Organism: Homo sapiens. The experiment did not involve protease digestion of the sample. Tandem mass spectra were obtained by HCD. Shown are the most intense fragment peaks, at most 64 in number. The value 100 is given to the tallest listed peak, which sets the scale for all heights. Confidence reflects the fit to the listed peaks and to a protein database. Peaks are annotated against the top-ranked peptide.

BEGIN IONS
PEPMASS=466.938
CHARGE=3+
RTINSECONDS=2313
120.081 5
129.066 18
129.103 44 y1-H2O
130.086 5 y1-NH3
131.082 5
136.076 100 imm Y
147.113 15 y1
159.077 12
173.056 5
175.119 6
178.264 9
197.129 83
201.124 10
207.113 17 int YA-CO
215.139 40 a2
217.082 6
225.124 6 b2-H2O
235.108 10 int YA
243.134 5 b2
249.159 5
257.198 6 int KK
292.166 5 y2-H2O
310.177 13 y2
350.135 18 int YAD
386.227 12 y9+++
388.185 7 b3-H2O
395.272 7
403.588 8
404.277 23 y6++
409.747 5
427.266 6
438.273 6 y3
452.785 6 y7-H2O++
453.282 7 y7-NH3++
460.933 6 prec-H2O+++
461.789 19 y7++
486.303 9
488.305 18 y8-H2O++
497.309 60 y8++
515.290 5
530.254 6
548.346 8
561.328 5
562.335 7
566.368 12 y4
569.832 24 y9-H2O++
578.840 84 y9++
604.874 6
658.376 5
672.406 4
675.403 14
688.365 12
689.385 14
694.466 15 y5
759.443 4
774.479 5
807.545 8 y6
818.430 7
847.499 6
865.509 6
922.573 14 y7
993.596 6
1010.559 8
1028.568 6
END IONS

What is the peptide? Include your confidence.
{"EIYADLKKKYK": "almost certain, 99%"}